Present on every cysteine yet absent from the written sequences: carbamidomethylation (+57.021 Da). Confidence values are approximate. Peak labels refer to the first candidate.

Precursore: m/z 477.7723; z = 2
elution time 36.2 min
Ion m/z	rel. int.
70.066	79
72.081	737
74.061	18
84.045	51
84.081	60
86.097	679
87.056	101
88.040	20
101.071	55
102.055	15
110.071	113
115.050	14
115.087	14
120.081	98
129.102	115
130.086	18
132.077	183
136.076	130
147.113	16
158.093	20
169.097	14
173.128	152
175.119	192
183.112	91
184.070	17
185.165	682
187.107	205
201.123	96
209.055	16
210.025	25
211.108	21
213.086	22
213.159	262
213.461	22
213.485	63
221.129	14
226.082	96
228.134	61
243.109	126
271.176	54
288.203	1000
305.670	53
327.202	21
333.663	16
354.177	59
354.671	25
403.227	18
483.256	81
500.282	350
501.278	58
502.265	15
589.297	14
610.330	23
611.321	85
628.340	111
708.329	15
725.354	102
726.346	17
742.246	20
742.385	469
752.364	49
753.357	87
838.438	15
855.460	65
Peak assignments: {"70.066": "P immonium", "72.081": "V immonium", "84.045": "Q-NH3 immonium", "86.097": "L/I immonium", "87.056": "N immonium", "88.040": "D immonium", "101.071": "Q immonium", "158.093": "y1-NH3+", "175.119": "y1+", "185.165": "a2+", "213.086": "int(PD)", "213.159": "b2+", "228.134": "int(LN)", "243.109": "int(NQ)", "271.176": "y2-NH3+", "288.203": "y2+", "305.670": "y5-H2O++", "327.202": "b3+", "403.227": "y3+", "483.256": "y4-NH3+", "500.282": "y4+", "610.330": "y5-H2O+", "628.340": "y5+", "725.354": "y6-NH3+", "742.385": "y6+", "838.438": "y7-NH3+", "855.460": "y7+"}
Assignment: VLNQPDLR (prob. 99%)
Modifications: none
Chemical formula: C41H71N13O13
Precursor error: +0.6 ppm
Explained intensity: 72%
Cleavages seen: 7 of 7
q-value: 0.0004
Organism: Dreissena polymorpha
Order taken from the database: none

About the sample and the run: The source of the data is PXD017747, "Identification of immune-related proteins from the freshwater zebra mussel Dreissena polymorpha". The material is from Dreissena polymorpha. Peptides were produced with trypsin as the protease. MS used: Q Exactive HF.